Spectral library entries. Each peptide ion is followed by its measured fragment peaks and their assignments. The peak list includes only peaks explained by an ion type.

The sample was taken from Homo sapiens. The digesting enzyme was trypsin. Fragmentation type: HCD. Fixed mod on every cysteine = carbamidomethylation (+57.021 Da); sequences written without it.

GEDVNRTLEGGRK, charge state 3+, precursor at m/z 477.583
102.054, 767 (imm. E)
129.102, 281 (y(1)-H2O)
130.086, 245 (y(1)-NH3)
147.112, 328 (y(1))
159.076, 4070 (a(2))
187.070, 2632 (b(2))
209.131, 163 (y(4)++)
227.064, 166 (int ED-H2O)
245.076, 176 (int ED)
273.652, 164 (y(5)++)
302.097, 1203 (b(3))
417.256, 948 (y(4))
458.768, 344 (y(8)++)
506.781, 181 (y(9)-H2O++)
507.278, 219 (y(9)-NH3++)
515.789, 2695 (y(9)++)
528.287, 167 (y(5)-H2O)
546.297, 1469 (y(5))
556.808, 183 (y(10)-NH3++)
565.322, 2426 (y(10)++)
613.831, 541 (y(11)-H2O++)
614.325, 986 (y(11)-NH3++)
622.836, 10000 (y(11)++)
659.381, 287 (y(6))
671.309, 154 (b(6))
678.351, 317 (y(12)-H2O++)
678.854, 339 (y(12)-H2O++ M+1)
772.356, 231 (b(7))
P(correct): 0.99